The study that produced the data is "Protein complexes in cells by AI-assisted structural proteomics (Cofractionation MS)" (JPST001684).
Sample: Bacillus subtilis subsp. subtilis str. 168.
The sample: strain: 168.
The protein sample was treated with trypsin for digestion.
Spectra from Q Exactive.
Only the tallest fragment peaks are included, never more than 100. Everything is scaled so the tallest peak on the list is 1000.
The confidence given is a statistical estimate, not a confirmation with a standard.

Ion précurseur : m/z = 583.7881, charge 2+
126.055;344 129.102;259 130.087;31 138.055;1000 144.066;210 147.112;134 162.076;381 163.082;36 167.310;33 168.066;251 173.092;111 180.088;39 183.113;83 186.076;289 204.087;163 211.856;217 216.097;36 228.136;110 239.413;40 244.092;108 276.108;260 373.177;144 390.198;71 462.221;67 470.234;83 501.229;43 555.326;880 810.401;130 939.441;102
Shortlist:
1. INEYKEQDK | probable
Modified residues: none
Elemental formula: C50H79N13O19
Monoisotopic mass: 1165.5615 Da
Explained intensity: 18%
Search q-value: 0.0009
Observed mass: 1165.562 Da
Order not shown by the fragments: I1-N2, Y4-E6, Q7-D8
Ions assigned: y1 +K at 147.112 | y3 +QD at 390.198 | y6 +YKE at 810.401 | y7 +E at 939.441 | b2 +IN at 228.136 | y1-H2O at 129.102 | y1-NH3 at 130.087 | y3-NH3 at 373.177 | y4-H2O at 501.229